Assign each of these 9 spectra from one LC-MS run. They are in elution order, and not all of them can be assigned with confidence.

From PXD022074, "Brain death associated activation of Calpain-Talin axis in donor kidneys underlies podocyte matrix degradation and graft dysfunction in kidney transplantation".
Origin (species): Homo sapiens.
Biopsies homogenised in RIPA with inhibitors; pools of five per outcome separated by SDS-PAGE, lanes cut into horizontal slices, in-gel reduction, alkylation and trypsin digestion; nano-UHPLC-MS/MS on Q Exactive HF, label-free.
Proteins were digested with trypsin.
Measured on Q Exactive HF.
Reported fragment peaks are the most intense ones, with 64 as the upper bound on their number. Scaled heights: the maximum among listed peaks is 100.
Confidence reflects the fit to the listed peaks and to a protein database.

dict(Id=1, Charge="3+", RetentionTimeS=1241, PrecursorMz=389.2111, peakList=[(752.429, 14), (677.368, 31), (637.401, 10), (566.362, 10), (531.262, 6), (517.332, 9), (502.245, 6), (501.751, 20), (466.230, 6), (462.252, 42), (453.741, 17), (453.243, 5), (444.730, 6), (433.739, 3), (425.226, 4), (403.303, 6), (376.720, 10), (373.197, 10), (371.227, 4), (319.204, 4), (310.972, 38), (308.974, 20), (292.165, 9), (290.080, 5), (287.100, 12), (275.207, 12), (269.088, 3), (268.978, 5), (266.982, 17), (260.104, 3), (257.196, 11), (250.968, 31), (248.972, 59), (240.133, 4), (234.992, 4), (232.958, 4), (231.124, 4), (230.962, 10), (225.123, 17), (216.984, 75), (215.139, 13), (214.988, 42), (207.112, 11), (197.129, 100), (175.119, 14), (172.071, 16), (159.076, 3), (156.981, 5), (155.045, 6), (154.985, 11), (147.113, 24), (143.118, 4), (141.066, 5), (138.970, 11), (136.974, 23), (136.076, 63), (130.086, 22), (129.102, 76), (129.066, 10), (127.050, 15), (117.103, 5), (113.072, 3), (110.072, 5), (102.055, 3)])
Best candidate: ELGNDAYKKK
Posterior probability: 99%
Modifications: none; Share of listed intensity explained: 38%; Order taken from the database: E1-L2
Interpreted peaks: a1 (102.055), y1-H2O (129.102), y1-NH3 (130.086), immonium Y (136.076), y1 (147.113), a2 (215.139), b2-H2O (225.123), y2-H2O (257.196), y2 (275.207), internal GND (287.100), y5^2 (319.204), y6^2 (376.720), y3 (403.303), y7-NH3^2 (425.226), y7^2 (433.739), y8-H2O^2 (453.243), y8-NH3^2 (453.741), y8^2 (462.252), b9-NH3^2 (501.751), y4 (566.362), y5 (637.401), y6 (752.429)

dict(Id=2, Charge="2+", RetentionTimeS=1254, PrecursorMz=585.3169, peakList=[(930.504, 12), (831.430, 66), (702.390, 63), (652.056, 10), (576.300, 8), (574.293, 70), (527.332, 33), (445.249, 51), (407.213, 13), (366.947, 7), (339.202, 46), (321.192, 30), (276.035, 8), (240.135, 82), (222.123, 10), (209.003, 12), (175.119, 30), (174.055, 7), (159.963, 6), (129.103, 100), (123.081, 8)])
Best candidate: [Gln->pyro-Glu]-QKVEKEAQAR
Posterior probability: 99%
Modifications: cyclisation to pyroglutamate on the N-terminus; Share of listed intensity explained: 70%; Order taken from the database: Q1-K2, A7-A9
Interpreted peaks: y1 (175.119), b2-H2O (222.123), b2 (240.135), b3-H2O (321.192), b3 (339.202), y7-H2O^2 (407.213), y4 (445.249), y5 (574.293), y6 (702.390), y7 (831.430), y8 (930.504)

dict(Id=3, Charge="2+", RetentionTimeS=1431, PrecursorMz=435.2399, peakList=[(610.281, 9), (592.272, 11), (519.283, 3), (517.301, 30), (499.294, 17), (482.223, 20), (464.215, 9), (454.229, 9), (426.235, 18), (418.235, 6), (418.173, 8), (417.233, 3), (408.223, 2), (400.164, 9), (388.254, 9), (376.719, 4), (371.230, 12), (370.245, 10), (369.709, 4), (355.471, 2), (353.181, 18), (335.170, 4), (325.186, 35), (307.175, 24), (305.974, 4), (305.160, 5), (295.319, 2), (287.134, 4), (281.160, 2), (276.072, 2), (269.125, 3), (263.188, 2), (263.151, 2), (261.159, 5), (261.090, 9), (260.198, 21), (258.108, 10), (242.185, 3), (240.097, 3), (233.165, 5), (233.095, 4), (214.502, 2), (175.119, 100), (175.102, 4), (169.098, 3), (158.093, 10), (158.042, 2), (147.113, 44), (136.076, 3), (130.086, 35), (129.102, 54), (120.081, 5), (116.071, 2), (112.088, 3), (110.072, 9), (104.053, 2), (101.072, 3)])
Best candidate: [Gln->pyro-Glu]-QIQEQLK
Posterior probability: 95%
Modifications: cyclisation to pyroglutamate on the N-terminus; Share of listed intensity explained: 57%; Order taken from the database: Q1-Q3
Interpreted peaks: immonium Q (101.072), y1-H2O (129.102), y1-NH3 (130.086), y1 (147.113), internal QE-H2O (240.097), y2-H2O (242.185), internal QE (258.108), y2 (260.198), a3 (325.186), b3-H2O (335.170), b3 (353.181), y3-H2O (370.245), y3-NH3 (371.230), y3 (388.254), precursor-H2O^2 (426.235), a4 (454.229), b4-H2O (464.215), b4 (482.223), y4 (517.301), b5-H2O (592.272), b5 (610.281)

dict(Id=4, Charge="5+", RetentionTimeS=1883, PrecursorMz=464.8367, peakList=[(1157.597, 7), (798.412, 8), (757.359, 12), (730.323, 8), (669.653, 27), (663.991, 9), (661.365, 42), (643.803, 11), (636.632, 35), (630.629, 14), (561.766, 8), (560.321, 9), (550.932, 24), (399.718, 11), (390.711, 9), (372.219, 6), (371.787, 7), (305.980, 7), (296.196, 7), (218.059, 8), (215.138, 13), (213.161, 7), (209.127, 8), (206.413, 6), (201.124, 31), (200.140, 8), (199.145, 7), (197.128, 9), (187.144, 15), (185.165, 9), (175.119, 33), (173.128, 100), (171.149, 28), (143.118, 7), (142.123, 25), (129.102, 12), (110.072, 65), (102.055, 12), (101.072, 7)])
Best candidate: ITVVAGEHNIEETEHTEQKR
Posterior probability: 99%
Modifications: none; Share of listed intensity explained: 79%; Order taken from the database: I1-T2, A5-E7, N9-I10, E11-E14, Q18-K19
Interpreted peaks: immonium Q (101.072), immonium E (102.055), immonium H (110.072), internal VV-CO (171.149), internal TV-CO (173.128), y1 (175.119), a2 (187.144), b2-H2O (197.128), internal VV (199.145), internal TV (201.124), b2 (215.138), b3-H2O (296.196), y6-H2O^2 (390.711), y6^2 (399.718), y13^3 (550.932), y4 (560.321), b17^3 (630.629), y16^3 (636.632), y10^2 (643.803), y5 (661.365), y17^3 (669.653), y12^2 (757.359), y6 (798.412)

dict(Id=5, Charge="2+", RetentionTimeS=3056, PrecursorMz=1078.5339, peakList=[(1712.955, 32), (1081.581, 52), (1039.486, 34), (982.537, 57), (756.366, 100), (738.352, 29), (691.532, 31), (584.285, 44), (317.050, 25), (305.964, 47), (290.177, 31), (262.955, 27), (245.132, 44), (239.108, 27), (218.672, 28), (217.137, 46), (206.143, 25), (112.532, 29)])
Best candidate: LMETQEEDVVLLTAGEHNK
Posterior probability: 90%
Modifications: none; Share of listed intensity explained: 52%; Order taken from the database: L1-M2, E3-V9, T13-A14, G15-K19
Interpreted peaks: a2 (217.137), b2 (245.132), y5 (584.285), y7-H2O (738.352), y7 (756.366), y9 (982.537), y10 (1081.581)

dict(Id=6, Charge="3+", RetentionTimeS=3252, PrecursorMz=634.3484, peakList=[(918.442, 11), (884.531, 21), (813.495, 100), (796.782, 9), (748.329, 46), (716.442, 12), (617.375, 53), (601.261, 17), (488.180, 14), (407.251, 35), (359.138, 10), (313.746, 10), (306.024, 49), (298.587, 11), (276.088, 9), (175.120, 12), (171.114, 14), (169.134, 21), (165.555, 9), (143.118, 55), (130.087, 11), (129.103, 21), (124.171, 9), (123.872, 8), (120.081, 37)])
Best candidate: GLPC[Carbamidomethyl]TELFVAPVGVASKR
Posterior probability: 90%
Modifications: carbamidomethylation on C4; Share of listed intensity explained: 62%; Order taken from the database: G1-L2, P3-F8, G13-K17
Interpreted peaks: immonium F (120.081), a2 (143.118), b2 (171.114), y1 (175.120), internal PC[Carbamidomethyl]T (359.138), y8^2 (407.251), internal PC[Carbamidomethyl]TE (488.180), y6 (617.375), y7 (716.442), y8 (813.495), y9 (884.531), b8 (918.442)

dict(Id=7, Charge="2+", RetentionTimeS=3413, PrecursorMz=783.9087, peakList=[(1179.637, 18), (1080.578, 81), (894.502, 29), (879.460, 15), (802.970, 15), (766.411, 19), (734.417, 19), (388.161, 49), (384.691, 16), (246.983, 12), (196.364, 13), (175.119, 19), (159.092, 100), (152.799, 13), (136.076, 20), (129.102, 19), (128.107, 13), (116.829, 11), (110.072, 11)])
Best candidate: NSWVWKELYSVR
Posterior probability: 90%
Modifications: none; Share of listed intensity explained: 68%; Order taken from the database: N1-W3, E7-V11
Interpreted peaks: immonium Y (136.076), immonium W (159.092), y1 (175.119), b3 (388.161), y6 (766.411), y7 (894.502), y8 (1080.578), y9 (1179.637)

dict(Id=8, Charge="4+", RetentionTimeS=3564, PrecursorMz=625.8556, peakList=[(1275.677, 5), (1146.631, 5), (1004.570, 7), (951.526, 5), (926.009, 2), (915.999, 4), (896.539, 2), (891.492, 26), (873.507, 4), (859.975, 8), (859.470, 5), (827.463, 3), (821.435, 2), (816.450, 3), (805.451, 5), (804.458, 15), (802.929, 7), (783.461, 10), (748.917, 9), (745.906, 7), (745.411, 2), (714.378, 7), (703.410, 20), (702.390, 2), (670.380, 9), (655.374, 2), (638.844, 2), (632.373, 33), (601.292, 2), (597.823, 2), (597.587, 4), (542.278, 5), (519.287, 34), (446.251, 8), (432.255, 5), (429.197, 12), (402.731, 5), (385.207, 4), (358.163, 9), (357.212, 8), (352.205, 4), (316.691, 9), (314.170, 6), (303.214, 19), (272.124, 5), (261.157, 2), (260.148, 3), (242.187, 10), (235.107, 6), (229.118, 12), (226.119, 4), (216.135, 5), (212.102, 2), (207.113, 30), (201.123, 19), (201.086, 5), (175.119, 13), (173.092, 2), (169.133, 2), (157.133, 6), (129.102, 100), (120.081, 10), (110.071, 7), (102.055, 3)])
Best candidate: EIGLVSAC[Carbamidomethyl]GIIVGNIIGSGIFVSPK
Posterior probability: 55%
Runners-up: something else (confidence 45%)
Interpreted peaks: a1 (102.055), immonium F (120.081), y1-H2O (129.102), y3-NH3 (314.170), y9^2 (446.251), b7 (670.380), y8-H2O (816.450), y9 (891.492), y18^2 (915.999), y19^2 (951.526), y10 (1004.570)

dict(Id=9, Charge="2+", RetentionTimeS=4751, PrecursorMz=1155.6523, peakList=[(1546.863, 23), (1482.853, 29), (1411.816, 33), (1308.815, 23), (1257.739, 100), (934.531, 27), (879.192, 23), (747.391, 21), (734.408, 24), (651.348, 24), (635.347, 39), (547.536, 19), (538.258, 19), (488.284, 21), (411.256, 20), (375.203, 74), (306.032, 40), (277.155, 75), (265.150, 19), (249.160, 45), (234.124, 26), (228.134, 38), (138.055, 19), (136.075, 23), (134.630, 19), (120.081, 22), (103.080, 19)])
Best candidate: YLLNFIAAM[Oxidation]PLISLVNNFLK
Posterior probability: 90%
Modifications: oxidation on M9; Share of listed intensity explained: 71%; Order taken from the database: Y1-L2, L3-F5, A7-M9, P10-I12, S13-L14, N16-K20
Interpreted peaks: immonium F (120.081), immonium Y (136.075), internal LN (228.134), a2 (249.160), b2 (277.155), internal LNF (375.203), internal PLIS (411.256), internal LLNF (488.284), y5 (635.347), b5 (651.348), y6 (734.408), y8 (934.531), y11 (1257.739), y13-CH4SO (1411.816), y14-CH4SO (1482.853), y14 (1546.863)